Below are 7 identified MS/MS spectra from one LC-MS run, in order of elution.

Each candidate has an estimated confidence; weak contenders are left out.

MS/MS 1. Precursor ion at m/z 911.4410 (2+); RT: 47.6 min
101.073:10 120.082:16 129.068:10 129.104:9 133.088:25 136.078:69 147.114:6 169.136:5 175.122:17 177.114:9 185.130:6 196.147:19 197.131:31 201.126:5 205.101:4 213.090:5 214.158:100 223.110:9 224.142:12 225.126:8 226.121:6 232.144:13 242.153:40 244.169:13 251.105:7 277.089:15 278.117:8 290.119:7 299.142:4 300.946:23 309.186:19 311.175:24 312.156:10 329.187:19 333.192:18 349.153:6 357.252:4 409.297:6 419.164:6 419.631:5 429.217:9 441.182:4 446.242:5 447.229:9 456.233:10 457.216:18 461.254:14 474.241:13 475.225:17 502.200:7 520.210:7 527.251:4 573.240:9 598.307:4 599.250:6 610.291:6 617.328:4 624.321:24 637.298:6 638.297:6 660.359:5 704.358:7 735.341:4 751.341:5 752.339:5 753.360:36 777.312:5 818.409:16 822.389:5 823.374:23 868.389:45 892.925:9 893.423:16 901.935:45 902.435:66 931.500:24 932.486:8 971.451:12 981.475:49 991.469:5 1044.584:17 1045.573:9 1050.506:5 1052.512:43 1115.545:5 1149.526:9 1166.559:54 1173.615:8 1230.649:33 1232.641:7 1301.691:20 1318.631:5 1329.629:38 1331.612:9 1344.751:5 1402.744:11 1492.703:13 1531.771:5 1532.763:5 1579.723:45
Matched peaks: 175.12 y1+ +R; 232.14 y2+ +G; 333.19 y3+ +T; 461.25 y4+ +Q; 624.32 y5+ +Y; 753.36 y6+ +E; 868.39 y7+ +D; 981.48 y8+ +L; 1052.51 y9+ +A; 1166.56 y10+ +N; 1329.63 y11+ +Y; 1492.70 y12+ +Y; 1579.72 y13+ +S; 242.15 b2+ +QI; 329.19 b3+ +S; 1149.53 y10-NH3+; 224.14 b2-H2O+; 225.13 b2-NH3+; 311.18 b3-H2O+; 312.16 b3-NH3+; 474.24 b4-H2O+; 475.23 b4-NH3+; 637.30 b5-H2O+; 638.30 b5-NH3+; 752.34 b6-NH3+; 822.39 b7-H2O+; 823.37 b7-NH3+; 1050.51 b9-H2O+; 101.07 a1+; 214.16 a2+; 901.94 prec-H2O++; 902.44 prec-NH3++; 185.13 int AL; 201.13 int IS; 223.11 int SY-CO; 251.11 int SY; 278.12 int YN; 349.15 int YNA; 441.18 int YYN; 136.08 imm(Y)
Candidate: QISYYNALDEYQTGR picked at isotope +1
P(correct): 0.99

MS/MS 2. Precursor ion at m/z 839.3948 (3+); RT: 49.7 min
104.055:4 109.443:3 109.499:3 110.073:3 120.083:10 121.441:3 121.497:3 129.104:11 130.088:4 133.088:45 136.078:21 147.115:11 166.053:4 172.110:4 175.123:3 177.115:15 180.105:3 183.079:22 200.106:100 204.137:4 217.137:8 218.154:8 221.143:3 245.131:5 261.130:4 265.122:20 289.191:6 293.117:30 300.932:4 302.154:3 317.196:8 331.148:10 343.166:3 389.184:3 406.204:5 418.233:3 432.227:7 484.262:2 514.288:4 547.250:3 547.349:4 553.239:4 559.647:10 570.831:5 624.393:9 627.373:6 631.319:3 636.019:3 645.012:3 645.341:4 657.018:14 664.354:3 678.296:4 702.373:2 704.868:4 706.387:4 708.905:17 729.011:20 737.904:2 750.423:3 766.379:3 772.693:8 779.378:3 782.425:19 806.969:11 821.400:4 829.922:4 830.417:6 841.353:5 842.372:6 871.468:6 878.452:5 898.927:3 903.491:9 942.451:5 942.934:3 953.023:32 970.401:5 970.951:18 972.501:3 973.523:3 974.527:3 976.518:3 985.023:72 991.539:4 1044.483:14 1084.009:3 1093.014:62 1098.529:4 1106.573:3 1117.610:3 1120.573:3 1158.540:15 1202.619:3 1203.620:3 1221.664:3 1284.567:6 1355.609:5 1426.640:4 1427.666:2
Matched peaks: 175.12 y1+ +R; 317.20 y3+ +AA; 432.23 y4+ +D; 547.25 y5+ +D; 678.30 y6+ +M; 841.35 y7+ +Y; 970.40 y8+ +E; 1284.57 y11+ +GEK; 1355.61 y12+ +A; 1426.64 y13+ +A; 842.37 y15++ +EQ; 898.93 y16++ +I; 942.45 y17++ +S; 970.95 y18++ +G; 1044.48 y19++ +F; 1093.01 y20++ +P; 729.01 y20+++; 1158.54 y21++ +M; 772.69 y21+++; 200.11 b2+ +AQ; 331.15 b3+ +M; 265.12 y5-H2O++; 1084.01 y20-H2O++; 183.08 b2-NH3+; 172.11 a2+; 302.15 int PFG; 389.18 int PFGS; 631.32 int PFGSIE; 104.06 imm(M); 120.08 imm(F); 136.08 imm(Y)
Candidate: AQMPFGSIEQAAGEKEYMDDAAR picked at isotope +1
P(correct): 0.99

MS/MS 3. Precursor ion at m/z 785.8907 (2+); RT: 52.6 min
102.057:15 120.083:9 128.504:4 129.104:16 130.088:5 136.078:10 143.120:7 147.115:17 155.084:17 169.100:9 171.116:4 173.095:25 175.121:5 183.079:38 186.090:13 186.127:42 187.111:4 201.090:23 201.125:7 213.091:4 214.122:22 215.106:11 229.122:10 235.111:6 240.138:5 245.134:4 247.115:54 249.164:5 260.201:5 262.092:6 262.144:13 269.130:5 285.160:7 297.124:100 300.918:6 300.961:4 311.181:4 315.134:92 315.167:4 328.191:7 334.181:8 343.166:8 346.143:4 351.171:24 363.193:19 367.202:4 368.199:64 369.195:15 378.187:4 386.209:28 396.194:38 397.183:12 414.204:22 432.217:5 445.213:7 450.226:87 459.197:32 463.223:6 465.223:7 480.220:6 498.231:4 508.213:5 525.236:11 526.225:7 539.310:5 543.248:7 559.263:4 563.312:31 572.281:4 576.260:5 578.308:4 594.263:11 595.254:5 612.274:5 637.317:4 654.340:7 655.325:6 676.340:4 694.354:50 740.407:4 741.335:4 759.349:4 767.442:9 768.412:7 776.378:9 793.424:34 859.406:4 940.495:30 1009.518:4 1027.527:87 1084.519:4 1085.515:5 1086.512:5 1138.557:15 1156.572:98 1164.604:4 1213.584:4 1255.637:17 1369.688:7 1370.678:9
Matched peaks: 147.12 y1+ +K; 262.14 y2+ +D; 363.19 y3+ +T; 450.23 y4+ +S; 563.31 y5+ +I; 694.35 y6+ +M; 793.42 y7+ +V; 940.50 y8+ +F; 1027.53 y9+ +S; 1156.57 y10+ +E; 1255.64 y11+ +V; 1369.69 y12+ +N; 201.09 b2+ +EA; 315.13 b3+ +N; 414.20 b4+ +V; 543.25 b5+ +E; 129.10 y1-H2O+; 130.09 y1-NH3+; 432.22 y4-H2O+; 676.34 y6-H2O+; 1009.52 y9-H2O+; 1138.56 y10-H2O+; 183.08 b2-H2O+; 297.12 b3-H2O+; 396.19 b4-H2O+; 525.24 b5-H2O+; 526.23 b5-NH3+; 612.27 b6-H2O+; 759.35 b7-H2O+; 102.06 a1+; 173.10 a2+; 386.21 a4+; 776.38 prec-H2O++; 186.09 int AN; 186.13 int NV-CO; 201.13 int IS; 214.12 int NV; 229.12 int VE; 235.11 int SF; 245.13 int MI; 285.16 int ANV; 334.18 int SFV; 343.17 int NVE; 378.19 int FVM; 463.22 int VESF; 465.22 int SFVM; 120.08 imm(F)
Candidate: EANVESFVMISTDK picked at isotope +1
P(correct): 0.99

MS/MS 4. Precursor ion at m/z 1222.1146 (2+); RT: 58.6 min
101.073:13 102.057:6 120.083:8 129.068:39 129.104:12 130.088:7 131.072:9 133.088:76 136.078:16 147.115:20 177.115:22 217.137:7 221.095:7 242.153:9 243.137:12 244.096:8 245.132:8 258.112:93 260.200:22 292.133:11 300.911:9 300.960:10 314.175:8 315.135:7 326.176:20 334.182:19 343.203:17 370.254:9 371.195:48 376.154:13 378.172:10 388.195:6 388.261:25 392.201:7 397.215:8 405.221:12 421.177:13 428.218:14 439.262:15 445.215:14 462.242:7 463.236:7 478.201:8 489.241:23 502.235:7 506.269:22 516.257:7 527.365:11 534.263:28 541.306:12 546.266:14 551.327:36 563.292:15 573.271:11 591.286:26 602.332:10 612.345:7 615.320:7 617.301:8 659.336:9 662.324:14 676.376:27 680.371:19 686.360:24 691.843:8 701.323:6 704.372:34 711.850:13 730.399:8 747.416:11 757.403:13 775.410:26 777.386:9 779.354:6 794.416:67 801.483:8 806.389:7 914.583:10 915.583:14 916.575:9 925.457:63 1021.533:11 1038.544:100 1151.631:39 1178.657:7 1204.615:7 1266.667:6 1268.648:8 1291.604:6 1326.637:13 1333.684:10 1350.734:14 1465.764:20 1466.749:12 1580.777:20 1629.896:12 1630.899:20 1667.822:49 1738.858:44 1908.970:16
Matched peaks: 147.12 y1+ +K; 260.20 y2+ +L; 388.26 y3+ +Q; 551.33 y4+ +Y; 680.37 y5+ +E; 794.42 y6+ +N; 925.46 y7+ +M; 1038.54 y8+ +L; 1151.63 y9+ +I; 1350.73 y11+ +QA; 1465.76 y12+ +D; 1580.78 y13+ +D; 1667.82 y14+ +S; 1738.86 y15+ +A; 1908.97 y17+ +GL; 129.07 b2+ +GA; 258.11 b3+ +E; 371.20 b4+ +L; 534.26 b5+ +Y; 591.29 b6+ +G; 704.37 b7+ +L; 775.41 b8+ +A; 1291.60 b13+; 129.10 y1-H2O+; 130.09 y1-NH3+; 370.25 y3-H2O+; 777.39 y6-NH3+; 516.26 b5-H2O+; 573.27 b6-H2O+; 686.36 b7-H2O+; 757.40 b8-H2O+; 101.07 a2+; 343.20 a4+; 506.27 a5+; 563.29 a6+; 676.38 a7+; 747.42 a8+; 221.10 int YG; 242.15 int QL; 243.14 int EL; 244.10 int DQ; 292.13 int YQ; 314.18 int AEL; 315.14 int DQA; 334.18 int LYG; 405.22 int YQL; 421.18 int EYQ; 428.22 int DQAI; 102.06 imm(E); 136.08 imm(Y)
Candidate: GAELYGLASDDQAILMNEYQLK picked at isotope +1
P(correct): 0.99

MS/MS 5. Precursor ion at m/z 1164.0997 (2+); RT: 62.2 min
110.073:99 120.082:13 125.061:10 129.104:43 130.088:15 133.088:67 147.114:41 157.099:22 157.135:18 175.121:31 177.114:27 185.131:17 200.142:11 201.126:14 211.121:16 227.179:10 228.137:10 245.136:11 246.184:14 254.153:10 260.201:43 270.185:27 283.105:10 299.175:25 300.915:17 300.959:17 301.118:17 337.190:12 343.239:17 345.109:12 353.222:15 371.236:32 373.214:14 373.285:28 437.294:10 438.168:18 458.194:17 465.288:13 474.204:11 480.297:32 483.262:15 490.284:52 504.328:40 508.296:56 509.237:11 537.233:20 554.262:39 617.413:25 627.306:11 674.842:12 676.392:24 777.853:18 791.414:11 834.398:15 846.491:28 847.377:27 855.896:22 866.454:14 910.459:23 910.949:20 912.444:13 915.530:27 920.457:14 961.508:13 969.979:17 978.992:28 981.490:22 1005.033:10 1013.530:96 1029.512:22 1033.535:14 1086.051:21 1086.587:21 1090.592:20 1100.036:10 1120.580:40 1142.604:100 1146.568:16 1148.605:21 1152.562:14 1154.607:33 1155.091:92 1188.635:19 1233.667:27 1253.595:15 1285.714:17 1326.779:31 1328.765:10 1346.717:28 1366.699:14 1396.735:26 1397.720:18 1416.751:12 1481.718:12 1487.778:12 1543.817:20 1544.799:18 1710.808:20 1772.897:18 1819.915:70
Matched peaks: 175.12 y1+ +R; 676.39 y5+; 791.41 y6+ +D; 920.46 y7+ +E; 1033.54 y8+ +L; 1120.58 y9+ +S; 1233.67 y10+ +L; 1396.74 y11+ +Y; 1543.82 y12+ +F; 1772.90 y14+ +TQ; 1013.53 y17++ +PGV; 301.12 b3+ +QGD; 554.26 b6+ +PGV; 1005.03 y17-NH3++; 283.11 b3-H2O+; 438.17 b5-NH3+; 537.23 b6-NH3+; 912.44 b9-H2O+; 1155.09 prec-NH3++; 120.08 imm(F)
Candidate: QGDPGVTQFYLSLEDELMKR picked at isotope +1
P(correct): 0.90

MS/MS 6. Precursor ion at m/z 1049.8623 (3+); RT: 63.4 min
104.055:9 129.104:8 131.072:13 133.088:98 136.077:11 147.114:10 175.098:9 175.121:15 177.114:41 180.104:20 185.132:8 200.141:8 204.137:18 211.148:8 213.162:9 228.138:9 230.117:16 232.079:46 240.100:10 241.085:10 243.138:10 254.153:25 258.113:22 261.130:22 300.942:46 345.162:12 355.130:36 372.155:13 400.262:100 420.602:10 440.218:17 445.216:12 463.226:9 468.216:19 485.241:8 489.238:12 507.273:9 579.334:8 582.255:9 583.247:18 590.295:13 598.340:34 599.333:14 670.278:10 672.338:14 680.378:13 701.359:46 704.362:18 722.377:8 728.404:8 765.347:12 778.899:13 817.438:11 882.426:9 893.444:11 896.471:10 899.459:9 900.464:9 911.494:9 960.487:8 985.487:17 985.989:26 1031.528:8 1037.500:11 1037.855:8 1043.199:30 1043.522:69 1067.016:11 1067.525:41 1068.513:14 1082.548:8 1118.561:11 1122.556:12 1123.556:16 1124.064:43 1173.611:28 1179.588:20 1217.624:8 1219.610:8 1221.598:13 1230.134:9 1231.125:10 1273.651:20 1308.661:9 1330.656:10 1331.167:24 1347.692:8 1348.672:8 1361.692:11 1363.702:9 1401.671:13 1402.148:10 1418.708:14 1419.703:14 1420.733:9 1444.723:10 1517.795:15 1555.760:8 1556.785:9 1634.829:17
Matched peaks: 175.12 y1+ +R; 579.33 y5+; 680.38 y6+ +T; 1419.70 y13+; 1556.79 y14+ +H; 778.90 y14++; 985.99 y18++; 1067.53 y19++ +Y; 1124.06 y20++ +I; 1230.13 y22++ +LV; 1273.65 y23++ +S; 1331.17 y24++ +D; 1444.72 y26++ +NL; 258.11 b2+ +QE; 372.16 b3+ +N; 485.24 b4+ +L; 899.46 b8+; 1173.61 y10-NH3+; 701.36 y13-H2O++; 240.10 b2-H2O+; 241.09 b2-NH3+; 355.13 b3-NH3+; 468.22 b4-NH3+; 582.26 b5-H2O+; 583.25 b5-NH3+; 670.28 b6-NH3+; 882.43 b8-NH3+; 1330.66 b12-NH3+; 230.12 a2+; 1043.20 prec-H2O+++; 1043.52 prec-NH3+++; 136.08 imm(Y); 900.46 b8+ isotope
Candidate: QENLDSLVIYGDLEHGGN(+0.98)FSYLTGFVTR picked at isotope +2
P(correct): 0.85
Competing matches: QENLDSLVIYGDLEHGGNFSYLTGFVTR picked at isotope +3 (prob. 0.05)

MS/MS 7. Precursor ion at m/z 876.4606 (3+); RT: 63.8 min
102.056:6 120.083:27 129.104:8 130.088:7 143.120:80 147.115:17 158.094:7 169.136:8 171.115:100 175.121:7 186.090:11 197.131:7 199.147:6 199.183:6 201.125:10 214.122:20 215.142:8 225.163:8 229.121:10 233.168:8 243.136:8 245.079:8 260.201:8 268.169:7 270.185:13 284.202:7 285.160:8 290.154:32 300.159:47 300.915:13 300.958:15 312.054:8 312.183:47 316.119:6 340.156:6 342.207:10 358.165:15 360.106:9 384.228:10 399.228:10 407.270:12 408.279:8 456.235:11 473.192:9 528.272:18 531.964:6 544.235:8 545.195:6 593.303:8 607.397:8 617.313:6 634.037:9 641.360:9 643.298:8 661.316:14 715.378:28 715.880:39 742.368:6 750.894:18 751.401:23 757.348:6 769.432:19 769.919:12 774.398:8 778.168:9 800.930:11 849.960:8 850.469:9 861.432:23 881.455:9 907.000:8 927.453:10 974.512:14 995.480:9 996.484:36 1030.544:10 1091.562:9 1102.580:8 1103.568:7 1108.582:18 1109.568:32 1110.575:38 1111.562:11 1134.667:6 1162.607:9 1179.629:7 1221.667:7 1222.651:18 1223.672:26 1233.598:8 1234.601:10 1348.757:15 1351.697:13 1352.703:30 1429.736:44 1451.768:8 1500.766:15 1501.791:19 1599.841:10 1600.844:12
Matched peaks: 175.12 y1+ +R; 312.18 y2+ +H; 661.32 y5+ +SFD; 774.40 y6+ +L; 861.43 y7+ +S; 974.51 y8+ +L; 1102.58 y9+ +Q; 1233.60 y10+ +M; 617.31 y10++; 1429.74 y12+ +PV; 715.38 y12++; 1500.77 y13+ +A; 750.89 y13++; 1599.84 y14+ +V; 849.96 y15++ +V; 171.12 b2+ +AV; 270.19 b3+ +V; 384.23 b4+ +N; 927.45 b9+; 158.09 y1-NH3+; 643.30 y5-H2O+; 742.37 y13-NH3++; 1108.58 b11-NH3+; 143.12 a2+; 268.17 int VAP; 285.16 int VNA; 340.16 int DEI-H2O; 342.21 int EIV; 358.17 int DEI; 360.11 int DDE; 456.24 int PVMQ; 473.19 int DDEI; 102.06 imm(E); 120.08 imm(F); 715.88 y12++ isotope; 751.40 y13++ isotope; 850.47 y15++ isotope; 1234.60 y10+ isotope; 1600.84 y14+ isotope
Candidate: AVVNADDEIVVAPVMQLSLSFDHR picked at isotope +2
P(correct): 0.98

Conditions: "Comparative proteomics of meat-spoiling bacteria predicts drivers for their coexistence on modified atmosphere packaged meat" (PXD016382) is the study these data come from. Enzyme: trypsin. The mass spectrometer used was Q Exactive HF-X, with HCD as the fragmentation method.